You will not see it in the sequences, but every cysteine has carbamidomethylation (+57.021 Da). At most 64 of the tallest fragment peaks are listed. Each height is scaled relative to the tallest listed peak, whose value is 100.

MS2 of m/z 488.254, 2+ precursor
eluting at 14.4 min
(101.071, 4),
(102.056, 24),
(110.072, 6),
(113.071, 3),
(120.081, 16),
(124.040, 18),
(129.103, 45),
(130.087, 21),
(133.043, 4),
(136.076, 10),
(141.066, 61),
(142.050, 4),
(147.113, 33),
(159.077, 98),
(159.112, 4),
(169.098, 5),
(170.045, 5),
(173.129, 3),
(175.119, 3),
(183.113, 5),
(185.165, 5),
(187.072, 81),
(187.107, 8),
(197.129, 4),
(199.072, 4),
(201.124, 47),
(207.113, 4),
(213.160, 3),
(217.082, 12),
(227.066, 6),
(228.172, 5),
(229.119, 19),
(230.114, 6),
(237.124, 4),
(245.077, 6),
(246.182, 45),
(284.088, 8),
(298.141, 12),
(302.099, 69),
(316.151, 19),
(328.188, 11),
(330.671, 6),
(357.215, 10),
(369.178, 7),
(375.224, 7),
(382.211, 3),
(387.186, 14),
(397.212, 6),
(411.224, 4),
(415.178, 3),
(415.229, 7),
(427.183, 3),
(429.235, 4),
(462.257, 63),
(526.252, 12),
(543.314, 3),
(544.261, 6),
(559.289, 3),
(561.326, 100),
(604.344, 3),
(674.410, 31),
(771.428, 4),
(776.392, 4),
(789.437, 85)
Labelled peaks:
147.113,y1 +K
246.182,y2 +V
375.224,y3 +E
462.257,y4 +S
561.326,y5 +V
674.410,y6 +I
789.437,y7 +D
187.072,b2 +GE
302.099,b3 +D
129.103,y1-H2O
130.087,y1-NH3
228.172,y2-H2O
357.215,y3-H2O
543.314,y5-H2O
771.428,y7-H2O
284.088,b3-H2O
159.077,a2
159.112,internal VS-CO
169.098,internal VS-H2O
185.165,internal IV-CO
187.107,internal VS
199.072,internal SE-H2O
201.124,internal DI-CO
213.160,internal IV
217.082,internal SE
227.066,internal ED-H2O
229.119,internal DI
245.077,internal ED
298.141,internal VSE-H2O
316.151,internal VSE
328.188,internal DIV
429.235,internal IVSE
102.056,imm E
Top candidate: GEDIVSEVK
Estimated probability: 0.99
Modified residues: none | Chemical formula: C41H70N10O17 | Theoretical neutral mass: 974.4920 Da | Bond coverage: 7 of 8 | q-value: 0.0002 | Protein: HSP40, subfamily A (PF3D7_1437900, Q8IL88) | Measured neutral mass: 974.493 Da | Residues the ladder does not order: G1-E2

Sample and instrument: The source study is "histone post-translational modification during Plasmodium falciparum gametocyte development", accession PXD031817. Sample source (organism): Plasmodium falciparum 3D7. The sample: strain: 3D7; material: gametocytes; extract: acid-extracted histones, in-gel digest. The peptides come from proteins digested with trypsin. Spectrometer: Q Exactive Plus.